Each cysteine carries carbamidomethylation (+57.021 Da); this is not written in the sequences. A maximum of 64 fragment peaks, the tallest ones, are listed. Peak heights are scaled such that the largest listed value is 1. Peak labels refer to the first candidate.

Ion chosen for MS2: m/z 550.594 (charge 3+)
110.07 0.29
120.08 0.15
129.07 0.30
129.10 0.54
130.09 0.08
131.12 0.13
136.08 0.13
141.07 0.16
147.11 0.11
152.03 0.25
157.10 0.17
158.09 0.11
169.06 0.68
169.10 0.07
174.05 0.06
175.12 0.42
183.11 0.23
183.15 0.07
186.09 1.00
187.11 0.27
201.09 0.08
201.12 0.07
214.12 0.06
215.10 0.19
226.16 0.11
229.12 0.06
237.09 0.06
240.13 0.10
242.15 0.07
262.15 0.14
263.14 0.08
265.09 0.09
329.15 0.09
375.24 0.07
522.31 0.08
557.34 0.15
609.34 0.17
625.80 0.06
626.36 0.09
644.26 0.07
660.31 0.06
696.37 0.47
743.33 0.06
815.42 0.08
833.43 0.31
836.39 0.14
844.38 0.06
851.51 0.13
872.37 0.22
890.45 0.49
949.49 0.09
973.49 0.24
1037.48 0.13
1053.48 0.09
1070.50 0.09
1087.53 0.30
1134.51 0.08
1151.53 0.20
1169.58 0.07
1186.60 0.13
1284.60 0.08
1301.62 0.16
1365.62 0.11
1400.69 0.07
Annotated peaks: 175.12 -> y1 +R, 262.15 -> y2 +S, 375.24 -> y3 +I, 522.31 -> y4 +F, 609.34 -> y5 +S, 696.37 -> y6 +S, 833.43 -> y7 +H, 890.45 -> y8 +G, 1037.48 -> y9 +M(ox), 1151.53 -> y10 +N, 625.80 -> y11^2+ +V, 1365.62 -> y12 +D, 186.09 -> b2 +GQ, 815.42 -> y7-H2O, 973.49 -> y9-CH4SO, 1087.53 -> y10-CH4SO, 1134.51 -> y10-NH3, 1186.60 -> y11-CH4SO, 1301.62 -> y12-CH4SO, 1400.69 -> y13-CH4SO, 169.06 -> b2-NH3, 158.09 -> a2, 183.11 -> int. IS-H2O, 187.11 -> int. VD-CO, 201.12 -> int. IS, 214.12 -> int. VN, 215.10 -> int. VD, 329.15 -> int. DVN, 110.07 -> imm H, 120.08 -> imm F
Potential peptides:
#1 GQVDVNM(ox)GHSSFISR - 0.99
Formula: C68H108N22O24S | Calculated mass: 1648.7628 Da | Explained intensity: 62% | Backbone bonds with an ion: 13 of 14 | Residues whose order the peaks leave open: G1-Q2

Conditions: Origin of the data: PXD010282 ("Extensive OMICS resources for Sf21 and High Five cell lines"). The study's record names Spodoptera frugiperda and Trichoplusia ni. Protease for the digest: trypsin. Processing: isotope clusters collapsed and converted to charge 1; other peaks left as measured.